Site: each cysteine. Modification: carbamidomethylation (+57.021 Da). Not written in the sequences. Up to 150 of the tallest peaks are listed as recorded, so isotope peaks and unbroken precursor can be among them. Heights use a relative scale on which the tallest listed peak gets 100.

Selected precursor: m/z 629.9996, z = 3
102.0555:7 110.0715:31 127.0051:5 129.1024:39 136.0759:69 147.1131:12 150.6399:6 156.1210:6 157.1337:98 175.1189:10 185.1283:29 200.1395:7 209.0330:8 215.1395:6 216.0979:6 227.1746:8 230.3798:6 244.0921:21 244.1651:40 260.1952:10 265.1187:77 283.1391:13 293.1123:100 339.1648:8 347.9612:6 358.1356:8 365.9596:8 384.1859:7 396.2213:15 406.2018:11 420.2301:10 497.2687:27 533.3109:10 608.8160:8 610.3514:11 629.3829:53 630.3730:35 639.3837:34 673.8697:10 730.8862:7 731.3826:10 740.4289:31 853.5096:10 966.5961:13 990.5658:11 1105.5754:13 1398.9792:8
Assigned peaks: a2 = 157.1337, y1-H2O = 129.1024, b2 = 185.1283, y9 = 1105.5754, y1 = 147.1131, y8 = 990.5658, y2 = 260.1952, y11++ = 673.8697, y12++ M+1 = 731.3826, y4 = 533.3109, y3 = 420.2301, NEN internal = 358.1356, y10-NH3++ = 608.8160, immonium E = 102.0555, y12++ = 730.8862
Proposed peptide: ALNENLQDTVEKICIK
Assignment confidence: 99%
Modifications: only the fixed ones | Elemental formula: C80H138N22O28S | Share of listed intensity explained: 29% | Bond coverage: 9 of 15 | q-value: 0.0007 | From protein: Protein mono-ADP-ribosyltransferase PARP4 (PARP4, Q9UKK3) | Protein positions: 760-775 | Protein's organism: Homo sapiens | Neutral mass: 1886.977 Da | Order not shown by the fragments: A1-L2, N3-E4, L6-Q7, T9-K12
Further peaks fit a co-eluting peptide: YEILTPNAIPK, charge 2, m/z 629.86; its peaks: y2 = 244.1651, b2 = 293.1123, y6 = 639.3837, y7 = 740.4289, y8 = 853.5096, y9 = 966.5961

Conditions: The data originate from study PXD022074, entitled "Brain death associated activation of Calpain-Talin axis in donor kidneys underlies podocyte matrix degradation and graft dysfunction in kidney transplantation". The sample was prepared from Homo sapiens. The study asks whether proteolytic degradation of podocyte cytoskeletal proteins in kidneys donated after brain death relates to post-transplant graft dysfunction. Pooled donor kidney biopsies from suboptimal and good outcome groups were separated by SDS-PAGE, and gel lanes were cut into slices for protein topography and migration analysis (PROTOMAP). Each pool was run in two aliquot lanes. Recorded for this sample: run type: fraction series; material: kidney cortex biopsy, pooled; fraction: gel slice 05. Proteins were proteolysed with trypsin. The data come from Q Exactive HF.